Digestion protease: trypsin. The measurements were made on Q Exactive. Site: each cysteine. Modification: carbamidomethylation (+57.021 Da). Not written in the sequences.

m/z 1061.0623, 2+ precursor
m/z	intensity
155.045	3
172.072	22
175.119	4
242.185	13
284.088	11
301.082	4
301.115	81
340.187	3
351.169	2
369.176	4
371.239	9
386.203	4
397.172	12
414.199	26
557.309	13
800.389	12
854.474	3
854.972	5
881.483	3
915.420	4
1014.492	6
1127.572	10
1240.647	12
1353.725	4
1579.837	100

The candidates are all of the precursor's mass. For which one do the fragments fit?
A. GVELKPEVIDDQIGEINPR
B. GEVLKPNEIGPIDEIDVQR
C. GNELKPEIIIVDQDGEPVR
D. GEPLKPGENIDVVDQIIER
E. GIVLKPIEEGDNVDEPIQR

Candidate C, GNELKPEIIIVDQDGEPVR.

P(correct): 99%
Fragment assignments: 155.045 -> b2-NH3; 172.072 -> b2; 175.119 -> y1; 242.185 -> int LK; 284.088 -> b3-NH3; 301.115 -> b3; 340.187 -> int PEI; 371.239 -> y3; 386.203 -> a4; 397.172 -> b4-NH3; 414.199 -> b4; 557.309 -> y5; 800.389 -> y7; 854.474 -> y15^2; 854.972 -> y15^2+i; 881.483 -> b8; 915.420 -> y8; 1014.492 -> y9; 1127.572 -> y10; 1240.647 -> y11; 1353.725 -> y12; 1579.837 -> y14